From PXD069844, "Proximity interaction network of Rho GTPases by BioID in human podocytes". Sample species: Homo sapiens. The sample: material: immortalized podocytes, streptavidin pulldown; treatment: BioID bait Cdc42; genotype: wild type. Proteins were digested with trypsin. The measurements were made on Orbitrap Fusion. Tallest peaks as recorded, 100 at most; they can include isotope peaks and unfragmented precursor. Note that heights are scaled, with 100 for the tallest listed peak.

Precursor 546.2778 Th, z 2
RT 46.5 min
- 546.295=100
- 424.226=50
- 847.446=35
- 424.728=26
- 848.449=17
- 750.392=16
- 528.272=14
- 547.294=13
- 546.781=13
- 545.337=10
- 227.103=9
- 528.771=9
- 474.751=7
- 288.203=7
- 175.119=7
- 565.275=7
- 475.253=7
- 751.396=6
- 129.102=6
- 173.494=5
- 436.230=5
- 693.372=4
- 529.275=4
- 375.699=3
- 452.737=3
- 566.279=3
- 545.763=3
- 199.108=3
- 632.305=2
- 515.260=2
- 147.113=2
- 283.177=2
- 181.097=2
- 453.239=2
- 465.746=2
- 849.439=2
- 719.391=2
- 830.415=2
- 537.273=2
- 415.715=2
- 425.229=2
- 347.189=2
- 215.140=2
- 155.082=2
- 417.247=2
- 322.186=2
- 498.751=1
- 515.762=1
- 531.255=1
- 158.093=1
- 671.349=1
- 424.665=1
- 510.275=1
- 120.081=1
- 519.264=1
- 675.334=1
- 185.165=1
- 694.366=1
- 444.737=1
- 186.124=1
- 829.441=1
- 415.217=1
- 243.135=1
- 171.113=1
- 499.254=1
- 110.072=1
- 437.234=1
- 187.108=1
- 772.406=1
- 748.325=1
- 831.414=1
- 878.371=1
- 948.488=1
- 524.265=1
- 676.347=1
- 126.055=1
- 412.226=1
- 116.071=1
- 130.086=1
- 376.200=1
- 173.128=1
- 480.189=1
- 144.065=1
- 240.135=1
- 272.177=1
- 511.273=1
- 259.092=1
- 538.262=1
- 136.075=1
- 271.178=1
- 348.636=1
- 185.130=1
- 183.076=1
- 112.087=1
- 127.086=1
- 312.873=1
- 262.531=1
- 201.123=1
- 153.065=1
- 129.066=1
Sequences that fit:
1. (ac)-TTPGKENFR (confident, 99%)
PTMs: acetylation on the N-terminus
Mass error: +0.3 ppm
Cleavages seen: 8 of 8
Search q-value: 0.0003
Precursor neutral mass: 1090.541 Da
Order not shown by the fragments: none
What each peak is: 112.087: imm(R-NH3), 116.071: a1+, 120.081: imm(F), 127.086: internal PG-CO, 144.065: b1+, 155.082: internal PG, 158.093: y1-NH3+, 171.113: internal TP-CO, 175.119: y1+, 181.097: internal TP-H2O, 186.124: internal GK, 199.108: internal TP, 227.103: b2-H2O+, 283.177: internal PGK, 322.186: y2+, 347.189: y5++, 375.699: y6++, 376.200: y6++ M+1, 415.217: y7-H2O++, 415.715: y7-NH3++, 424.226: y7++, 424.728: y7++ M+1, 425.229: y7++ M+2, 436.230: y3+, 437.234: y3+ M+1, 465.746: y8-H2O++, 474.751: y8++, 475.253: y8++ M+1, 537.273: precursor-H2O++, 565.275: y4+, 566.279: y4+ M+1, 676.347: y5-NH3+, 693.372: y5+, 750.392: y6+, 751.396: y6+ M+1, 829.441: y7-H2O+, 830.415: y7-NH3+, 831.414: y7-NH3+ M+1, 847.446: y7+, 848.449: y7+ M+1, 948.488: y8+